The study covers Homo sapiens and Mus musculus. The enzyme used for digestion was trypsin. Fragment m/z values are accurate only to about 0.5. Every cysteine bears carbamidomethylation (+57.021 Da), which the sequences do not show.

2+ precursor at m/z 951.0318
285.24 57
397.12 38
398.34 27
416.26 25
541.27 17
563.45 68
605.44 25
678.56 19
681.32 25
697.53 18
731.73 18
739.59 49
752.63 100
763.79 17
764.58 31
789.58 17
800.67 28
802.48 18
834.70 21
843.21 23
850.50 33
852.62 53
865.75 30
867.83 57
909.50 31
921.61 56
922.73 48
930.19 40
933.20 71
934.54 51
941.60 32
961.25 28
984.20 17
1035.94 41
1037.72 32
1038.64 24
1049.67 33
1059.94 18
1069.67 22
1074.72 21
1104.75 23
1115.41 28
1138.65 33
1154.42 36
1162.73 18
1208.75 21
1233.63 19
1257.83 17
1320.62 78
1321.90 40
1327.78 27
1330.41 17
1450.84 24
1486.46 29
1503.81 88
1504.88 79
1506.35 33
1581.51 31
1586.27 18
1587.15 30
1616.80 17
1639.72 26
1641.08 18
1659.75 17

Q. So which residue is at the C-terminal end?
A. K = lysine.

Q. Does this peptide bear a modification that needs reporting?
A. Yes. On the peptide: carbamylation on the N-terminus.

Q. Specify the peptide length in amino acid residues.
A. Its length is 17 residues.

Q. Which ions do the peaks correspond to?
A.
b2	285.24
y4	416.26
y5	563.45
b6	739.59
y14++	752.63
b7-H2O	834.70
b7	852.62
y16++	865.75
y9	921.61
parent-H2O++	941.60
b9	1037.72
b9 iso1	1038.64
y10	1049.67
b10	1138.65
y11	1162.73
b11-NH3	1208.75
y12-H2O	1257.83
y14	1503.81
y14 iso1	1504.88

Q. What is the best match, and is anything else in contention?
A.
- (carb)-QLLPMLLQGTSIFTAPK [fairly high]

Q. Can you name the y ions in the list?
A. y4, y5, y9, y10, y11, y14 and y16.

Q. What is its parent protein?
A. Helicase MOV-10 (MOV10, Q9HCE1, Homo sapiens), residues 302 to 318.

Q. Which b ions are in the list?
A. b2, b6, b7, b9 and b10.

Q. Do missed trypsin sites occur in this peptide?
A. No.